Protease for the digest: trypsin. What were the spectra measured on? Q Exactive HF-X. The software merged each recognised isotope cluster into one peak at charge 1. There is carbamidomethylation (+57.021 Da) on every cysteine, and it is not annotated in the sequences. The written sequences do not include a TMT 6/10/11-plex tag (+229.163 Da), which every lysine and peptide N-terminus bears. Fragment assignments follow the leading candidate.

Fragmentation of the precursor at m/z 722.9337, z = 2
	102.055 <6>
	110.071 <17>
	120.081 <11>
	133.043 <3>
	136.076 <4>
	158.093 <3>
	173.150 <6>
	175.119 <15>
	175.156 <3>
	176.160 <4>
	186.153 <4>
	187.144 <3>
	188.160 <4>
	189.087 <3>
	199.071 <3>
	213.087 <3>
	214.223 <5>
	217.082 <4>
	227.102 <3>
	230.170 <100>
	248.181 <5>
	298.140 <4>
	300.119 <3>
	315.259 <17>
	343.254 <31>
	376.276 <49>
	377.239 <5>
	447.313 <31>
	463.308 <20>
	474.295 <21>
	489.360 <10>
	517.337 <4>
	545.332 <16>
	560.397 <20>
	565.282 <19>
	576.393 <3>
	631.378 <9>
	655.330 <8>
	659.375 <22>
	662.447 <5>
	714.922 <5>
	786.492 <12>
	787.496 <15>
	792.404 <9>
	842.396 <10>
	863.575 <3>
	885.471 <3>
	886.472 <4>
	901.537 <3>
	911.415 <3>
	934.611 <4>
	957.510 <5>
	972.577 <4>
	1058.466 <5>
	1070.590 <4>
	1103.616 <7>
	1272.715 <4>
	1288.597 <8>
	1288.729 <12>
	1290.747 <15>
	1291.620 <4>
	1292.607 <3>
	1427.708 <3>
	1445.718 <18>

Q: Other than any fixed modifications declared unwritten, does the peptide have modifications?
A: The answer is no.

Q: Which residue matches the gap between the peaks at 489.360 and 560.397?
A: Measured gap 71.037 versus residue mass 71.037: a match to alanine (A).

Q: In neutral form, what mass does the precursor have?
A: (m/z − 1.00728) × 2 = 1443.853 Da.

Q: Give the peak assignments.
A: 376.276 y1+ +K, 489.360 y2+ +L, 560.397 y3+ +A, 786.492 y5+ +PE, 343.254 b1+ +L, 474.295 b2+ +M, 545.332 b3+ +A, 659.375 b4+ +N, 885.471 b6+ +PE, 315.259 a1+, 517.337 a3+, 631.378 a4+, 298.140 internal-PEA, 102.055 Imm-E, 230.170 tag ion

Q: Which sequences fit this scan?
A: LMANPEALK
Assignment confidence: high